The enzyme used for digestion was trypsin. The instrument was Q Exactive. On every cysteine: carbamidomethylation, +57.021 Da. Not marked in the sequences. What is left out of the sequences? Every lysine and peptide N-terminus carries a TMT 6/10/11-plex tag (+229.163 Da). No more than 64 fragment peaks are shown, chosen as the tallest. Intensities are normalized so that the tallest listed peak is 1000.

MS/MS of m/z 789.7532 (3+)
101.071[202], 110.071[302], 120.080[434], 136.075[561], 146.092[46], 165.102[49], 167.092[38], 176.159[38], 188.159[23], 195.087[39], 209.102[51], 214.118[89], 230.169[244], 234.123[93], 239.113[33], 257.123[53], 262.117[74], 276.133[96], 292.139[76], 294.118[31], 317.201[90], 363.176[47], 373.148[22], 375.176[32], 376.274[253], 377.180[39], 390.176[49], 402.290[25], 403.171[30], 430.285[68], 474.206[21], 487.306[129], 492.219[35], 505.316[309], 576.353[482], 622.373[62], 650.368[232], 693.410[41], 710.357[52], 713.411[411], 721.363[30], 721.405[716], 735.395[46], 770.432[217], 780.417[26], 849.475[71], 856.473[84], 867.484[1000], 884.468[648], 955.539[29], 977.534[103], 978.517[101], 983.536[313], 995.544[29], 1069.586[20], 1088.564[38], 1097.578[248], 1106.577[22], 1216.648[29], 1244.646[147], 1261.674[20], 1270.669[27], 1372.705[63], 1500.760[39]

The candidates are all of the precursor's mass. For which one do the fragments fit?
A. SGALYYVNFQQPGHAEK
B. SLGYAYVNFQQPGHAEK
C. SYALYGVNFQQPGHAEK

Candidate B, SLGYAYVNFQQPGHAEK.

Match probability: 99%
Peak annotations: {"y(1)": 376.274, "y(2)": 505.316, "y(3)": 576.353, "y(4)": 713.411, "y(5)": 770.432, "y(6)": 867.484, "y(7)": 995.544, "y(9)": 1270.669, "b(1)": 317.201, "b(2)": 430.285, "b(3)": 487.306, "b(4)": 650.368, "b(5)": 721.405, "b(6)": 884.468, "b(7)": 983.536, "b(8)": 1097.578, "b(9)": 1244.646, "b(10)": 1372.705, "b(11)": 1500.760, "y(6)-H2O": 849.475, "y(7)-H2O": 977.534, "y(7)-NH3": 978.517, "y(8)-NH3": 1106.577, "a(2)": 402.290, "a(4)": 622.373, "a(5)": 693.410, "a(6)": 856.473, "a(7)": 955.539, "a(8)": 1069.586, "a(9)": 1216.648, "internal GH-CO": 167.092, "internal GH": 195.087, "internal HA": 209.102, "internal VN": 214.118, "internal NF-CO": 234.123, "internal QQ": 257.123, "internal NF": 262.117, "internal FQ": 276.133, "internal PGH": 292.139, "internal PGHA": 363.176, "internal YVN": 377.180, "internal NFQ": 390.176, "internal PGHAE": 492.219, "imm(Q)": 101.071, "imm(H)": 110.071, "imm(F)": 120.080, "imm(Y)": 136.075, "tag ion": 230.169}